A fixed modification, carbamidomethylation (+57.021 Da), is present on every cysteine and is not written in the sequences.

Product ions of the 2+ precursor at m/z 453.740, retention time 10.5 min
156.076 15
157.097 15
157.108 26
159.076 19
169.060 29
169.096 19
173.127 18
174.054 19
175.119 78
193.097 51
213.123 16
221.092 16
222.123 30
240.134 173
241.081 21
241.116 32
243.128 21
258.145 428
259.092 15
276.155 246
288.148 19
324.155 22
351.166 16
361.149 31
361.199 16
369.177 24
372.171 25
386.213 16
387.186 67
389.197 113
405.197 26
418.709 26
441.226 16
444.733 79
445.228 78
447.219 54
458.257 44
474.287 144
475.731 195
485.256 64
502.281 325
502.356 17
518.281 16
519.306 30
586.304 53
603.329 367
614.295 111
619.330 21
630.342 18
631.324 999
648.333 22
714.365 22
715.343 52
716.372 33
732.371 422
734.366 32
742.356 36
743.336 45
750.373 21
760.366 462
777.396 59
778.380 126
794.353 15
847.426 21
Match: RMTLEEK (99%)
Modified residues: none; Molecular formula: C37H67N11O13S; Theoretical neutral mass: 905.4641 Da; Intensity explained: 74%; Cleavages seen: 6 of 6; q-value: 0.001
Peaks accounted for:
241.081,internal EE-H2O
243.128,b4-NH3++
258.145,y2-H2O+
259.092,internal EE
276.155,y2+
288.148,b2+
361.199,a3+
372.171,b3-NH3+
387.186,y3-H2O+
389.197,b3+
405.197,y3+
444.733,p-H2O++
445.228,p-NH3++
474.287,a4+
485.256,b4-NH3+
502.281,b4+
518.281,y4+
603.329,a5+
614.295,b5-NH3+
619.330,y5+
631.324,b5+
732.371,a6+
742.356,b6-H2O+
743.336,b6-NH3+
750.373,y6+
760.366,b6+

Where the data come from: The sample derives from Nicotiana benthamiana. Conditions of this sample: material: leaf; treatment: AZD-8055 (TOR inhibitor); dose: 10 µM. Cleaved with trypsin. Fragmentation was carried out by HCD, with Q Exactive as the instrument.